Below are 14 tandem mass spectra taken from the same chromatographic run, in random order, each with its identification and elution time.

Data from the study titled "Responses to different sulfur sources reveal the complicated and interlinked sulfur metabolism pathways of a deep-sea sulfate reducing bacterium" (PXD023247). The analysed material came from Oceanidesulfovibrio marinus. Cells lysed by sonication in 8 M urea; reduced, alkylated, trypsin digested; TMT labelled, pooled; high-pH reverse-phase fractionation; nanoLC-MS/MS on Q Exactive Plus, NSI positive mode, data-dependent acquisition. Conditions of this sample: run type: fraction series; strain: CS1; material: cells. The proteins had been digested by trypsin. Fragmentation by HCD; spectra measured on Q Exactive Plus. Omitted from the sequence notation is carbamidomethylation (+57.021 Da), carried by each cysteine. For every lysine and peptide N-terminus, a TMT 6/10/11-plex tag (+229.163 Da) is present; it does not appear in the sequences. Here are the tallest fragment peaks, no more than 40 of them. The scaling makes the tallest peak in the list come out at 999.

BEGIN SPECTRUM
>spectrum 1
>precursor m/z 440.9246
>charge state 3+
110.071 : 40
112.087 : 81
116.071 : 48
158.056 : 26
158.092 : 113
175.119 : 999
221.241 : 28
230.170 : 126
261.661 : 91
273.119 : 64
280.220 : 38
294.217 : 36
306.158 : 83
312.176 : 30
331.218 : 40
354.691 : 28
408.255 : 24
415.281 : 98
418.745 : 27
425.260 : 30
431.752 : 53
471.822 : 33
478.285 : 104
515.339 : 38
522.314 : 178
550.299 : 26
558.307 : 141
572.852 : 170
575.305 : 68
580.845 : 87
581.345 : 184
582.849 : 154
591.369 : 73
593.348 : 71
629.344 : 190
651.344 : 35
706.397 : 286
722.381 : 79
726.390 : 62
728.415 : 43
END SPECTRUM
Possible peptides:
1. GGVDAVAPLHR | 0.99
Ion assignments: 175.12 y1 +R; 312.18 y2 +H; 425.26 y3 +L; 522.31 y4 +P; 261.66 y4²⁺; 593.35 y5 +A; 558.31 b4; 629.34 b5 +A; 728.42 b6 +V; 158.09 y1-NH3; 110.07 H immonium; 112.09 R-NH3 immonium; 230.17 cleaved tag
Eluted at 20.7 min

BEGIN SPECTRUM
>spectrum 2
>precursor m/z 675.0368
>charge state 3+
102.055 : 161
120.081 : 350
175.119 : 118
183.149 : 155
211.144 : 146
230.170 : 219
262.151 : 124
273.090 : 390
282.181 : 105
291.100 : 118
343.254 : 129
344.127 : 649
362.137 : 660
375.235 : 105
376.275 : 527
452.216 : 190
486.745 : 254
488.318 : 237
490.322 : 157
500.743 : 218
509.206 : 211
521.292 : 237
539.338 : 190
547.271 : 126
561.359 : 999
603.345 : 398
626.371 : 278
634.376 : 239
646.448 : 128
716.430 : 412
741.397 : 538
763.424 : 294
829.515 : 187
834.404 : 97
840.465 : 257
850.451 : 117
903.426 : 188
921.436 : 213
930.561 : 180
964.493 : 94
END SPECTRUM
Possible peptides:
1. YQLESNETLLDILSR | 0.99
Ion assignments: 175.12 y1 +R; 262.15 y2 +S; 375.24 y3 +L; 488.32 y4 +I; 603.35 y5 +D; 716.43 y6 +L; 829.52 y7 +L; 930.56 y8 +T; 521.29 b2 +YQ; 634.38 b3 +L; 763.42 b4 +E; 850.45 b5 +S; 964.49 b6 +N; 102.06 E immonium; 230.17 cleaved tag
Eluted at 54.9 min

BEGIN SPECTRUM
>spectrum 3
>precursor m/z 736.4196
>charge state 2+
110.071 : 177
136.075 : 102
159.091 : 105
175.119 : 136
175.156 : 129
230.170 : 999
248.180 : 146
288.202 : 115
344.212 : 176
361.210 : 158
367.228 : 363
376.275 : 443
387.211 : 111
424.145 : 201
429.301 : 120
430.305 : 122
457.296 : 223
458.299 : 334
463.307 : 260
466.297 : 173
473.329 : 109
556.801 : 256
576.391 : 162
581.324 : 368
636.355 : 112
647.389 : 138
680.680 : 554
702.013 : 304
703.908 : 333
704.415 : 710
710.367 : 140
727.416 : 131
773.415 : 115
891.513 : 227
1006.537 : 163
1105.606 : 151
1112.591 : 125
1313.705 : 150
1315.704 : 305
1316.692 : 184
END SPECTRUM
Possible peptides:
1. HVDEWISK | 0.99
Ion assignments: 376.28 y1 +K; 463.31 y2 +S; 576.39 y3 +I; 891.51 y5 +EW; 1006.54 y6 +D; 1105.61 y7 +V; 367.23 b1 +H; 466.30 b2 +V; 581.32 b3 +D; 710.37 b4 +E; 727.42 precursor-H2O²⁺; 110.07 H immonium; 159.09 W immonium; 230.17 cleaved tag
Eluted at 28.3 min

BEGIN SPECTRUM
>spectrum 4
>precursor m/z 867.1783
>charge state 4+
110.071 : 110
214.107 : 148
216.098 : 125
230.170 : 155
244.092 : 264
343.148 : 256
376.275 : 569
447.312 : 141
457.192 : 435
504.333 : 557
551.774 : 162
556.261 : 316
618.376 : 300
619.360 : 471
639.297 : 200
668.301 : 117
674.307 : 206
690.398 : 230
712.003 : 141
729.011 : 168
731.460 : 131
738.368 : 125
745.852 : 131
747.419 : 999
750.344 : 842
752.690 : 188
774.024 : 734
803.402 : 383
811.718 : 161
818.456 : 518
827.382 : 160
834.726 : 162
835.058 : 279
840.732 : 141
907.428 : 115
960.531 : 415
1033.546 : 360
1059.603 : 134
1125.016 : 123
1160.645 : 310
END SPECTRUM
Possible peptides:
1. M(ox)EPLRDDMWAYHTELDALSQAGADQK | 0.95
Ion assignments: 376.28 y1 +K; 504.33 y2 +Q; 619.36 y3 +D; 690.40 y4 +A; 747.42 y5 +G; 818.46 y6 +A; 1033.55 y8 +SQ; 551.77 b7²⁺; 745.85 b10²⁺ +MWA; 827.38 b11²⁺ +Y; 674.31 b14³⁺ +HTE; 712.00 b15³⁺ +L; 1125.02 b16²⁺ +D; 750.34 b16³⁺; 774.02 b17³⁺ +A; 811.72 b18³⁺ +L; 840.73 b19³⁺ +S; 216.10 internal SQ; 244.09 internal DQ; 110.07 H immonium; 230.17 cleaved tag
Eluted at 43.4 min

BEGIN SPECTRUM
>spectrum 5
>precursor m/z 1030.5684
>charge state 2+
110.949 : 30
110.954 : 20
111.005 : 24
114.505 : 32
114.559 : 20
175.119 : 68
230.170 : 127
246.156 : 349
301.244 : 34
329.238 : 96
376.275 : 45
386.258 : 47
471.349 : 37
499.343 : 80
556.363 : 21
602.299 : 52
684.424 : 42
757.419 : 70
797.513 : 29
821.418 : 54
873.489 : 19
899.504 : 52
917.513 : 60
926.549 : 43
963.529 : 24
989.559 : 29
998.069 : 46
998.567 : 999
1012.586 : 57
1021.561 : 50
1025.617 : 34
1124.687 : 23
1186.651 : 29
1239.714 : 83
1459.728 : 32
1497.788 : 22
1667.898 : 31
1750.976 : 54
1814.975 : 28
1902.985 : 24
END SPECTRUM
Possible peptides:
1. VGIGQLEVVDLSM(ox)LDAR | 0.99
Ion assignments: 175.12 y1 +R; 246.16 y2 +A; 821.42 y7; 329.24 b1 +V; 386.26 b2 +G; 499.34 b3 +I; 556.36 b4 +G; 684.42 b5 +Q; 797.51 b6 +L; 926.55 b7 +E; 1025.62 b8 +V; 1124.69 b9 +V; 1239.71 b10 +D; 1814.98 b15; 757.42 y7-CH4SO; 1497.79 y14-CH4SO; 1667.90 y16-CH4SO; 1750.98 b15-CH4SO; 301.24 a1; 471.35 a3; 998.57 precursor-CH4SO²⁺; 1021.56 precursor-H2O²⁺; 230.17 cleaved tag
Eluted at 54.2 min

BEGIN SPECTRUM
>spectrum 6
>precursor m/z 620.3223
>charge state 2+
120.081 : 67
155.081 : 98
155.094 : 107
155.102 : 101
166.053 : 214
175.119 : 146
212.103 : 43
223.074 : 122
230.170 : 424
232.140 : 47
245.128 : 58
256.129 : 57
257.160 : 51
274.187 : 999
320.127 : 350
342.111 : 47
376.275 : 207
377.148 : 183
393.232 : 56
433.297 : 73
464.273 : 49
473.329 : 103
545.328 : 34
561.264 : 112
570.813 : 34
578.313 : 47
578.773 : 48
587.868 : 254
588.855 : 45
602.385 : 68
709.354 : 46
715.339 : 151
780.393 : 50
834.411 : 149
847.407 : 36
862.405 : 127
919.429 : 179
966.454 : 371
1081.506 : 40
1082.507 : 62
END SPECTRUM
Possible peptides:
1. YANMAADVR | 0.99
Ion assignments: 175.12 y1 +R; 274.19 y2 +V; 847.41 y8; 393.23 b1 +Y; 464.27 b2 +A; 578.31 b3 +N; 709.35 b4 +M; 780.39 b5 +A; 966.45 b7 +AD; 257.16 y2-NH3; 230.17 cleaved tag
Eluted at 22.2 min

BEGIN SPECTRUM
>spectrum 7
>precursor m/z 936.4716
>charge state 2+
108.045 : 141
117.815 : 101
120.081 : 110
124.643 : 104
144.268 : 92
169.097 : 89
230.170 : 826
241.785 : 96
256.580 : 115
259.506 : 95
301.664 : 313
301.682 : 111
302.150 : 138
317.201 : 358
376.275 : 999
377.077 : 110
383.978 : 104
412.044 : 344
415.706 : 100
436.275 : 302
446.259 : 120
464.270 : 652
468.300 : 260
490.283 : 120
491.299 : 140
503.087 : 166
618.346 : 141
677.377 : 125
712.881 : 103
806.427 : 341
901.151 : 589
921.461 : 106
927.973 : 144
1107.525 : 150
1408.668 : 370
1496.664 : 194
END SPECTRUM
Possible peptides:
1. SFPGFWDEWDK | 0.99
Ion assignments: 376.28 y1 +K; 491.30 y2 +D; 677.38 y3 +W; 806.43 y4 +E; 921.46 y5 +D; 1107.53 y6 +W; 1408.67 y9 +PGF; 317.20 b1 +S; 464.27 b2 +F; 618.35 b4 +PG; 1496.66 b10; 446.26 b2-H2O; 436.28 a2; 302.15 internal FPG; 120.08 F immonium; 230.17 cleaved tag
Eluted at 59.5 min

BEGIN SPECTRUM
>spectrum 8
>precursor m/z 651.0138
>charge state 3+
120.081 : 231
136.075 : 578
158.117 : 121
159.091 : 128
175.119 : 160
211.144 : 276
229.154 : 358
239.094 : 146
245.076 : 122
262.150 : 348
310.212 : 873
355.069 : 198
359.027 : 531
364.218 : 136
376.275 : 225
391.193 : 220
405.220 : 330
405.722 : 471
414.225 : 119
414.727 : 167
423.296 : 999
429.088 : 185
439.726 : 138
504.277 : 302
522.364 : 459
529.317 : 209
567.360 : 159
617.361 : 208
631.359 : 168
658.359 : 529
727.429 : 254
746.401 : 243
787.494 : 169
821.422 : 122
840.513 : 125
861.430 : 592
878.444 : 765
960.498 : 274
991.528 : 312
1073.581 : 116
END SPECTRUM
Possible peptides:
1. EAVEYGLVDEILESR | 0.99
Ion assignments: 175.12 y1 +R; 262.15 y2 +S; 391.19 y3 +E; 504.28 y4 +L; 617.36 y5 +I; 746.40 y6 +E; 861.43 y7 +D; 960.50 y8 +V; 1073.58 y9 +L; 529.32 b3 +EAV; 658.36 b4 +E; 821.42 b5 +Y; 878.44 b6 +G; 991.53 b7 +L; 245.08 internal DE; 136.08 Y immonium
Eluted at 54.1 min

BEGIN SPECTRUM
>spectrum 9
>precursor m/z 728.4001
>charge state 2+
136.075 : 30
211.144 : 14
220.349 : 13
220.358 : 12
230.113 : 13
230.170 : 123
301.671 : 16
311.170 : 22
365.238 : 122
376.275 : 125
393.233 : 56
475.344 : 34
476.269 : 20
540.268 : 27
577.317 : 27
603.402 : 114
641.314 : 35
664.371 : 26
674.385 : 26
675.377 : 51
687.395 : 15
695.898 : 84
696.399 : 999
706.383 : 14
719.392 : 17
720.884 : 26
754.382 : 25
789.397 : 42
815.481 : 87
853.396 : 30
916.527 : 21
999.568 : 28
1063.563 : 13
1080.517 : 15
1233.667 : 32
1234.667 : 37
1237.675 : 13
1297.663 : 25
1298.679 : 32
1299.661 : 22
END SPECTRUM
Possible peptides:
1. YM(ox)TPDQVK | 0.99
Ion assignments: 376.28 y1 +K; 475.34 y2 +V; 603.40 y3 +Q; 815.48 y5 +PD; 916.53 y6 +T; 1063.56 y7 +M(ox); 393.23 b1 +Y; 540.27 b2 +M(ox); 641.31 b3 +T; 853.40 b5 +PD; 1080.52 b7 +QV; 999.57 y7-CH4SO; 476.27 b2-CH4SO; 577.32 b3-CH4SO; 789.40 b5-CH4SO; 365.24 a1; 696.40 precursor-CH4SO²⁺; 719.39 precursor-H2O²⁺; 136.08 Y immonium; 230.17 cleaved tag
Eluted at 21.3 min

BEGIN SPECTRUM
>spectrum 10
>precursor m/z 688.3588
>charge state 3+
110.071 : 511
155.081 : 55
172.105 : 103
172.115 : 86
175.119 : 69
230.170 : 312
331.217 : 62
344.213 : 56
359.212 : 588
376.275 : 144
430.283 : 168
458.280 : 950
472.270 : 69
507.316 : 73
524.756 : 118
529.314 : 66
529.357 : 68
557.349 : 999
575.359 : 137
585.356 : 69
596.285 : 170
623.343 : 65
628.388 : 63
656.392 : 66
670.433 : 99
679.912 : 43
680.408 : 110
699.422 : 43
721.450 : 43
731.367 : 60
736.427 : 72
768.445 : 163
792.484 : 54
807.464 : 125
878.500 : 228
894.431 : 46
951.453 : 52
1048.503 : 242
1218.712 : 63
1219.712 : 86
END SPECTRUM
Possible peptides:
1. YMVLAAHPGYGEDAALR | 0.99
Ion assignments: 175.12 y1 +R; 731.37 y7; 894.43 y8 +Y; 951.45 y9 +G; 1048.50 y10 +P; 524.76 y10²⁺; 623.34 b3 +YMV; 736.43 b4 +L; 807.46 b5 +A; 878.50 b6 +A; 110.07 H immonium; 230.17 cleaved tag
Apparently also in the isolation window: NQLATIMK, 2+, precursor 688.92. Ions: 376.28 y1; 472.27 b2; 507.32 y2; 585.36 b3; 656.39 b4; 721.45 y4; 792.48 y5
Eluted at 35.9 min

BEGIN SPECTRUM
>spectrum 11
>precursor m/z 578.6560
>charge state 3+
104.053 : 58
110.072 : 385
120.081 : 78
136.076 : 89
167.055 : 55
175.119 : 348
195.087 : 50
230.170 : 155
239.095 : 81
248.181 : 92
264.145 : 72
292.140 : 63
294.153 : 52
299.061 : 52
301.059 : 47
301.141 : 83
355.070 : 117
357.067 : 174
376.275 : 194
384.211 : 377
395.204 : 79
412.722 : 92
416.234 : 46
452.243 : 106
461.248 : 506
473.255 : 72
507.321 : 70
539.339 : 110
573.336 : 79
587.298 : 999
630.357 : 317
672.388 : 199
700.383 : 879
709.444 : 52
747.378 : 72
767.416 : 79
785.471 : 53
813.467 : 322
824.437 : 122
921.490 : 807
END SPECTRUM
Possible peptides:
1. DAGNLLPGHGGLLDR | 0.99
Ion assignments: 175.12 y1 +R; 573.34 y5; 630.36 y6 +G; 767.42 y7 +H; 384.21 y7²⁺; 824.44 y8 +G; 412.72 y8²⁺; 921.49 y9 +P; 461.25 y9²⁺; 416.23 b2 +DA; 473.26 b3 +G; 587.30 b4 +N; 700.38 b5 +L; 813.47 b6 +L; 452.24 y9-H2O²⁺; 672.39 a5; 785.47 a6; 195.09 internal GH; 292.14 internal PGH; 110.07 H immonium; 230.17 cleaved tag
Eluted at 34.0 min

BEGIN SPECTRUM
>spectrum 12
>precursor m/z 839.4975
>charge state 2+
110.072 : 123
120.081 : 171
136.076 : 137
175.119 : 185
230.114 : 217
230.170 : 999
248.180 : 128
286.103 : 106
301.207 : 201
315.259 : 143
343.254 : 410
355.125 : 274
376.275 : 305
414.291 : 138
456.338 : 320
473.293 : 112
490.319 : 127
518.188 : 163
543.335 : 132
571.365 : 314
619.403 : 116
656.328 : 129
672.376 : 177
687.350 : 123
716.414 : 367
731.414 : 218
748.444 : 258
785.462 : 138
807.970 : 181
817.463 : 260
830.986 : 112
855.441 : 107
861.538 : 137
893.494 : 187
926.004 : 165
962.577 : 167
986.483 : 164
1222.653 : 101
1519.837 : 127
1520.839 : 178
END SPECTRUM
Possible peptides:
1. LLYEITPENK | 0.99
Ion assignments: 376.28 y1 +K; 490.32 y2 +N; 716.41 y4 +PE; 817.46 y5 +T; 1222.65 y8 +YEI; 343.25 b1 +L; 456.34 b2 +L; 619.40 b3 +Y; 748.44 b4 +E; 962.58 b6 +IT; 473.29 y2-NH3; 315.26 a1; 830.99 precursor-NH3²⁺; 136.08 Y immonium; 230.17 cleaved tag
Eluted at 44.5 min

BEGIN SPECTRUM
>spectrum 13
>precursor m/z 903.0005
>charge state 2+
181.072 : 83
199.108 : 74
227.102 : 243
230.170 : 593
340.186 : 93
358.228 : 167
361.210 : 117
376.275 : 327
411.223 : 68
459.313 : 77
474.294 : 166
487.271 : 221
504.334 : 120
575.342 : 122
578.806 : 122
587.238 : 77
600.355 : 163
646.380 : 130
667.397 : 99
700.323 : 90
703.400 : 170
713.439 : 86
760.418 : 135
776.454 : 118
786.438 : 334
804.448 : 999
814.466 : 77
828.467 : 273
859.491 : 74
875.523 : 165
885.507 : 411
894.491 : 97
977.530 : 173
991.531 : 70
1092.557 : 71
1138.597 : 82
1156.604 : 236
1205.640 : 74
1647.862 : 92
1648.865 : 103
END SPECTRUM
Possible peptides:
1. QEILDYFYQK | 0.99
Ion assignments: 376.28 y1 +K; 504.33 y2 +Q; 667.40 y3 +Y; 814.47 y4 +F; 977.53 y5 +Y; 1092.56 y6 +D; 1205.64 y7 +L; 358.23 b1 +Q; 487.27 b2 +E; 600.36 b3 +I; 713.44 b4 +L; 828.47 b5 +D; 991.53 b6 +Y; 1138.60 b7 +F; 894.49 precursor-NH3²⁺; 230.17 cleaved tag
Eluted at 49.8 min

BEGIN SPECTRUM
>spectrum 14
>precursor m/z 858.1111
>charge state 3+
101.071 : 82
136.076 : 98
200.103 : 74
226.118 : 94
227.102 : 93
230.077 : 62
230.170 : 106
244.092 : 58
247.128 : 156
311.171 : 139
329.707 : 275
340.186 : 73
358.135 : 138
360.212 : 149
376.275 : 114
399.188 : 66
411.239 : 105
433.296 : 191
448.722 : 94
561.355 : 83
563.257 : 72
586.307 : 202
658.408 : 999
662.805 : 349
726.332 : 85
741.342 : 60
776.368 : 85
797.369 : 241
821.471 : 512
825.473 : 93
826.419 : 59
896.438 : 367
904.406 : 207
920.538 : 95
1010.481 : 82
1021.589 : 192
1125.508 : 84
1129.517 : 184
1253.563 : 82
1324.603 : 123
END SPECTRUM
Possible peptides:
1. SM(ox)DFAVNDQAQVTVYPQGK | 0.99
Ion assignments: 376.28 y1 +K; 433.30 y2 +G; 561.36 y3 +Q; 658.41 y4 +P; 329.71 y4²⁺; 821.47 y5 +Y; 411.24 y5²⁺; 920.54 y6 +V; 1021.59 y7 +T; 726.33 b4; 797.37 b5 +A; 896.44 b6 +V; 1010.48 b7 +N; 1125.51 b8 +D; 1253.56 b9 +Q; 1324.60 b10 +A; 200.10 internal QA; 226.12 internal PQ; 230.08 internal ND; 244.09 internal DQ; 358.14 internal NDQ; 101.07 Q immonium; 136.08 Y immonium; 230.17 cleaved tag
Eluted at 35.2 min